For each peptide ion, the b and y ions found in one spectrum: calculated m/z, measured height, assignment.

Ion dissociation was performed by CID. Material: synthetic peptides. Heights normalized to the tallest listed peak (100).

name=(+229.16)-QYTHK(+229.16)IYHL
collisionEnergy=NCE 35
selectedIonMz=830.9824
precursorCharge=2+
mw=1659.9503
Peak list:
269.161  3 y2
358.229  9 b1
432.224  5 y3
521.292  7 b2
545.308  7 y4
558.832  19 b5^2
570.840  1 y7^2
615.374  31 b6^2
622.340  8 b3
652.372  3 y8^2
696.906  64 b7^2
759.399  8 b4
765.435  100 b8^2
902.566  10 y5
1039.625  10 y6
1116.657  10 b5
1140.673  8 y7
1229.741  12 b6
1303.736  9 y8
1392.804  10 b7

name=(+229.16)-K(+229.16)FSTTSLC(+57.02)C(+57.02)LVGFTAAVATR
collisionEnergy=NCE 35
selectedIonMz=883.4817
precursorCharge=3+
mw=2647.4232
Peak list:
294.677  1 y6^2
347.204  3 y3
411.268  3 b3^2
446.272  4 y4
461.792  1 b4^2
512.316  6 b5^2
517.309  5 y5
553.322  11 y11^2
555.832  14 b6^2
587.428  5 b1
588.346  9 y6
612.374  11 b7^2
633.337  2 y12^2
689.394  12 y7
692.389  16 b8^2
713.352  8 y13^2
734.497  4 b2
769.895  9 y14^2
772.404  56 b9^2
813.411  8 y15^2
821.529  10 b3
828.946  100 b10^2
836.462  27 y8
863.934  25 y16^2
893.484  47 y9
906.991  23 b12^2
914.458  1 y17^2
922.576  5 b4
957.974  3 y18^2
980.525  15 b13^2
992.552  33 y10
1023.624  5 b5
1031.049  10 b14^2
1031.508  8 y19^2
1066.568  17 b15^2
1102.086  12 b16^2
1105.636  10 y11
1110.656  9 b6
1151.621  10 b17^2
1187.139  4 b18^2
1223.740  6 b7
1265.667  6 y12
1383.771  1 b8
1425.698  5 y13
1538.782  2 y14
1543.801  1 b9

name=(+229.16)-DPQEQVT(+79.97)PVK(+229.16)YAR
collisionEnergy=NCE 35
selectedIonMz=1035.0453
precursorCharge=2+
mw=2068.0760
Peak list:
345.197  14 b1
409.219  4 y3
570.308  2 b3
572.310  2 y7^2
699.351  9 b4
766.477  7 y4
814.424  100 y11^2
827.410  6 b5
830.939  2 b10^2
862.950  29 y12^2
912.471  1 b11^2
926.478  8 b6
947.989  4 b12^2
962.598  73 y6
1143.612  2 y7
1242.681  2 y8
1303.613  2 b9
1627.841  10 y11
1660.871  2 b10
1724.893  9 y12

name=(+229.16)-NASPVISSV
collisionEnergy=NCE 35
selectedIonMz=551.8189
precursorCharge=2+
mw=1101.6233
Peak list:
205.118  15 y2
292.150  39 y3
344.213  3 b1
405.234  21 y4
415.250  12 b2
502.282  70 b3
601.356  15 y6
698.403  45 b5
811.488  100 b6
898.520  33 b7

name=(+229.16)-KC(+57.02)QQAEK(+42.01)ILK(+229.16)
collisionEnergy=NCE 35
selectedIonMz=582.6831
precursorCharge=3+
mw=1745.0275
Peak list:
376.276  53 y1
386.778  4 y4^2
387.710  2 b4^2
423.229  5 b5^2
451.300  3 y5^2
486.818  3 y6^2
487.750  10 b6^2
489.360  51 y2
518.296  3 b2
550.847  14 y7^2
572.803  17 b7^2
602.444  18 y3
629.345  100 b8^2
646.354  1 b3
685.887  88 b9^2
694.892  1 y9^2
772.549  6 y4
774.413  2 b4
845.450  2 b5
901.592  3 y5
974.493  1 b6

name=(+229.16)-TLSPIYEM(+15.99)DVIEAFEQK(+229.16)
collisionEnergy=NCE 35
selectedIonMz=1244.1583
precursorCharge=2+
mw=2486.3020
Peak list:
376.276  24 y1
444.302  28 b2
504.334  33 y2
531.334  98 b3
628.387  4 b4
633.377  30 y3
741.471  59 b5
780.445  52 y4
851.482  78 y5
904.534  37 b6
930.469  7 y13^2
978.995  7 y14^2
980.525  85 y6
1033.577  91 b7
1093.609  74 y7
1180.612  26 b8
1192.677  100 y8
1295.639  46 b9
1307.704  24 y9
1394.708  26 b10
1454.740  37 y10
1507.792  28 b11
1583.782  15 y11
1636.834  30 b12
1707.871  9 b13
1746.846  28 y12
1854.940  11 b14
1956.983  37 y14
1983.982  11 b15

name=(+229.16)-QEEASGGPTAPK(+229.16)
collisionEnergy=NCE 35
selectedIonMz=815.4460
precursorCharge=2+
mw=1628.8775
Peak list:
358.229  11 b1
376.276  14 y1
472.274  4 y8^2
473.328  100 y2
487.271  16 b2
544.366  13 y3
572.314  1 y10^2
616.314  28 b3
645.413  3 y4
687.351  25 b4
742.466  21 y5
774.383  22 b5
799.488  14 y6
831.405  13 b6
856.509  17 y7
888.426  28 b7
943.541  19 y8
985.479  3 b8
1014.578  19 y9
1086.526  20 b9
1143.621  10 y10
1157.564  47 b10
1254.616  2 b11
1272.663  11 y11

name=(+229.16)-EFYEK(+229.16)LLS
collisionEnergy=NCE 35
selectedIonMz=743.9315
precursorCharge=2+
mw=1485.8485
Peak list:
359.213  10 b1
506.281  7 b2
564.829  5 y7^2
578.326  17 b5^2
634.868  41 b6^2
669.345  9 b3
689.476  11 y4
691.410  100 b7^2
798.387  9 b4
818.518  4 y5
981.582  8 y6
1128.650  10 y7

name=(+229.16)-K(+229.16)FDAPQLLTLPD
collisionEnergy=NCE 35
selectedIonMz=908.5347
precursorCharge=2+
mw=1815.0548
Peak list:
573.340  8 b6^2
629.882  28 b7^2
671.397  2 y6
686.424  62 b8^2
734.497  4 b2
736.948  100 b9^2
793.490  64 b10^2
842.016  51 b11^2
849.523  28 b3
920.561  4 b4
967.546  4 y9
1145.672  4 b6
1258.756  4 b7
1371.840  4 b8
1472.888  4 b9
1585.972  4 b10

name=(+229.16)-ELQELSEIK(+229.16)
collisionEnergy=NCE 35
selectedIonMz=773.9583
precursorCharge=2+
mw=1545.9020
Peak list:
359.213  48 b1
376.276  59 y1
472.297  37 b2
489.360  73 y2
600.355  55 b3
618.402  27 y3
705.434  84 y4
729.398  100 b4
818.518  64 y5
842.482  61 b5
929.514  39 b6
947.561  48 y6
1058.557  87 b7
1075.620  40 y7
1171.641  49 b8
1188.704  49 y8